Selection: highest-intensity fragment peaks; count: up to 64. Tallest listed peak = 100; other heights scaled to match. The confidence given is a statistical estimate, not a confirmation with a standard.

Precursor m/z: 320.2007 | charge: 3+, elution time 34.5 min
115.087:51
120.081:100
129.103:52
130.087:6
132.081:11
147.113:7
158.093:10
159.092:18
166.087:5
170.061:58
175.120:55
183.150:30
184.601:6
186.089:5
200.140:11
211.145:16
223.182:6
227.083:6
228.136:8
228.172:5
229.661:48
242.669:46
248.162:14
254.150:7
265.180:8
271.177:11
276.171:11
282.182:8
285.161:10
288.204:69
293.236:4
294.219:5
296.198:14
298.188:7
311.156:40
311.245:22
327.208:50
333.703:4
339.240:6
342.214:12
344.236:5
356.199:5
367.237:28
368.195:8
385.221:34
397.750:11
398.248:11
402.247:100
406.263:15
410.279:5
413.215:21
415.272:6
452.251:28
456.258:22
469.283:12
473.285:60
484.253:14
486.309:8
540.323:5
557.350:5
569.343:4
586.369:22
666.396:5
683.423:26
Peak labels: 120.081 = F immonium, 158.093 = y(1)-NH3, 175.120 = y(1), 183.150 = int(PL-CO), 186.089 = int(AN), 200.140 = int(NL-CO), 211.145 = int(PL), 228.136 = int(NL), 271.177 = y(2)-NH3, 276.171 = b(2), 282.182 = int(PLA), 288.204 = y(2), 333.703 = y(6)-NH3^2+, 339.240 = int(KPL), 342.214 = y(6)^2+, 356.199 = b(3)-NH3, 385.221 = y(3)-NH3, 397.750 = y(7)-NH3^2+, 398.248 = y(7)-NH3^2+ iso1, 402.247 = y(3), 406.263 = y(7)^2+, 410.279 = int(KPLA), 456.258 = y(4)-NH3, 469.283 = b(4)-NH3, 473.285 = y(4), 486.309 = b(4), 540.323 = b(5)-NH3, 557.350 = b(5), 569.343 = y(5)-NH3, 586.369 = y(5), 666.396 = y(6)-NH3, 683.423 = y(6)
Possible identities:
#1 FKPLANLR [99%]
Theoretical neutral mass: 957.5760 Da
Mass error: +4.5 ppm
Explained intensity: 53%
Cleavages seen: 7 of 7
Protein match: Leucine-rich repeat neuronal protein 1 (LRRN1, Q6UXK5)
Position in protein: 211-218
Measured neutral mass: 957.580 Da
Order not shown by the fragments: none

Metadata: The sample originates from Homo sapiens. Ions fragmented via HCD.